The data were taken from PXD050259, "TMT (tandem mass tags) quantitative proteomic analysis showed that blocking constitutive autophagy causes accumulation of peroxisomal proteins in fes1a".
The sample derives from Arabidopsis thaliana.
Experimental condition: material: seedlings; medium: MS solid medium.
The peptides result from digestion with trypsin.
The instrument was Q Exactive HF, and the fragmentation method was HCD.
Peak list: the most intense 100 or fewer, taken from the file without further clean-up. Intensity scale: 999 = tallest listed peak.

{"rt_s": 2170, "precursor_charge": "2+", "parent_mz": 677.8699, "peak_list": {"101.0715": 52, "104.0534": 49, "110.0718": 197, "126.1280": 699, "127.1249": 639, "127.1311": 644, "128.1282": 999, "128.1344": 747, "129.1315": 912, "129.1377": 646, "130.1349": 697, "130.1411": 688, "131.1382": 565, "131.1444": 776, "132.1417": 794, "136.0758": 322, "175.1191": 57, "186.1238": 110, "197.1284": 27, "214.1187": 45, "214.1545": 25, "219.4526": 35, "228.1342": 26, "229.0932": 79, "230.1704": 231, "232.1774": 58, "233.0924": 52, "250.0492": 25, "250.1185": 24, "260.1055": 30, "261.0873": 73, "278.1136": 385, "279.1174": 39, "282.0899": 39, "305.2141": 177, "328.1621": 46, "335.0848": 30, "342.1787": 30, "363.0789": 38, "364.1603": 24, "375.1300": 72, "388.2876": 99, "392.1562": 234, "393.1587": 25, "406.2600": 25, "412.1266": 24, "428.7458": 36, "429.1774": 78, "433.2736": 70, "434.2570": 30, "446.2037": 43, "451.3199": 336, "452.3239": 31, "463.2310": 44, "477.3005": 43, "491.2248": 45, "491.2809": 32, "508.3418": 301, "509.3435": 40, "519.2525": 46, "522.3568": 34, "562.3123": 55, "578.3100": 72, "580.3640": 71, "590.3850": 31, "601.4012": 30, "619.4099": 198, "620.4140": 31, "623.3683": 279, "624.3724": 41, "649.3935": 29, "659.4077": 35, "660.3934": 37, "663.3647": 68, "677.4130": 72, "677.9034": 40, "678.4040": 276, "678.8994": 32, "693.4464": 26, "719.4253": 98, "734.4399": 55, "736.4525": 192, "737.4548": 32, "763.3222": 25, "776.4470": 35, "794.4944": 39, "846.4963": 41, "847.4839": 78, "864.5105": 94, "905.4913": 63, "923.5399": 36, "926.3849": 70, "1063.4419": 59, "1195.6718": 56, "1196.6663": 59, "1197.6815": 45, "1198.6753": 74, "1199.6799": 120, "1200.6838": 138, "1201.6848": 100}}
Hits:
  YNNVQLDGK[+304.2071] (confidence 0.99)
PTMs: a TMTpro tag on K9 | Calculated mass: 1353.7213 Da | Share of listed intensity explained: 78% | Cleavages seen: 7 of 8 | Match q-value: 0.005 | Precursor neutral mass: 1353.725 Da | Order not fixed by the main ion series: Y1-N2
Interpreted peaks: 101.0715 imm. Q, 126.1280 reporter ion, 127.1249 reporter ion, 127.1311 reporter ion, 128.1282 reporter ion, 128.1344 reporter ion, 129.1315 reporter ion, 129.1377 reporter ion, 130.1349 reporter ion, 130.1411 reporter ion, 131.1382 reporter ion, 131.1444 reporter ion, 132.1417 reporter ion, 136.0758 imm. Y, 186.1238 internal-NV-28, 214.1187 internal-NV, 228.1342 internal-VQ, 229.0932 internal-NN, 250.1185 a2, 260.1055 b2-18, 261.0873 b2-17, 278.1136 b2, 279.1174 b2 isotope, 305.2141 tag ion, 328.1621 internal-NNV, 342.1787 internal-NVQ, 364.1603 a3, 375.1300 b3-17, 392.1562 b3, 393.1587 b3 isotope, 451.3199 y1, 452.3239 y1 isotope, 463.2310 a4, 491.2248 b4, 508.3418 y2, 509.3435 y2 isotope, 623.3683 y3, 624.3724 y3 isotope, 719.4253 y4-17, 736.4525 y4, 737.4548 y4 isotope, 846.4963 y5-18, 847.4839 y5-17, 864.5105 y5